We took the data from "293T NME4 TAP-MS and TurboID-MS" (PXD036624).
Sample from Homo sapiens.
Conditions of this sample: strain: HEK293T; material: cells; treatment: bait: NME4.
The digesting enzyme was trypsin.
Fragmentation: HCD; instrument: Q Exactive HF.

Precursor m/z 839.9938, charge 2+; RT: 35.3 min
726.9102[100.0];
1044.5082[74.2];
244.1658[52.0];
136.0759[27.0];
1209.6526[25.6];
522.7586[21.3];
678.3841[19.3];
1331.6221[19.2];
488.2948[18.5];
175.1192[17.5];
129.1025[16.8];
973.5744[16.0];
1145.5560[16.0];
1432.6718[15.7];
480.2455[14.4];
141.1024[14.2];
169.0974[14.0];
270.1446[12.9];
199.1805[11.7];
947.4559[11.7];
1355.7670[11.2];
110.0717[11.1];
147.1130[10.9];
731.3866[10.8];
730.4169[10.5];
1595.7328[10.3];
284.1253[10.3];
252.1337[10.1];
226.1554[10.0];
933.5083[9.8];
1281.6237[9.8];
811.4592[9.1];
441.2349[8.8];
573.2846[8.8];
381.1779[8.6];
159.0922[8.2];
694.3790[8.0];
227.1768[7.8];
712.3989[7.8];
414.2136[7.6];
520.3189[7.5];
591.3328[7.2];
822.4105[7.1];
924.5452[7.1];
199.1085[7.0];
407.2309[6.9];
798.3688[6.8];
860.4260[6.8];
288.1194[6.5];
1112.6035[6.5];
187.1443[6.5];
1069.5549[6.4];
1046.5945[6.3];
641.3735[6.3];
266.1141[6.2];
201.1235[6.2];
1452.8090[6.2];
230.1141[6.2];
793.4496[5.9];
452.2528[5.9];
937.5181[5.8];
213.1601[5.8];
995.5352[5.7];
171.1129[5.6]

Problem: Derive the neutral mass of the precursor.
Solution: Computed: 1677.973 Da. Method: (m/z − 1.00728) × 2.

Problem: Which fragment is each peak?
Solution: 147.1130 y1 +K, 244.1658 y2 +P, 407.2309 y3 +Y, 520.3189 y4 +I, 973.5744 y8, 1355.7670 y12, 678.3841 y12 2+, 1452.8090 y13 +P, 726.9102 y13 2+, 227.1768 b2 +IL, 129.1025 y1-H2O, 226.1554 y2-H2O, 199.1805 a2, 252.1337 int PPG, 266.1141 int PGE-H2O, 284.1253 int PGE, 381.1779 int PPGE, 480.2455 int PPGEV, 730.4169 int PLKDIY, 136.0759 Imm-Y

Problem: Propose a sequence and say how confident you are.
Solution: {"ILPPGEVPLKDIYPK": "99%"}
Further peaks fit a co-eluting peptide: APTIETVVLYTGETPSEQDQGKR/3 at m/z 840.42, with 169.0974 b2, 175.1192 y1, 270.1446 b3, 488.2948 y4, 731.3866 y6, 811.4592 b8, 860.4260 y7, 924.5452 b9, 947.4559 y8, 1044.5082 y9, 1145.5560 y10, 1331.6221 y12, 1432.6718 y13, 1595.7328 y14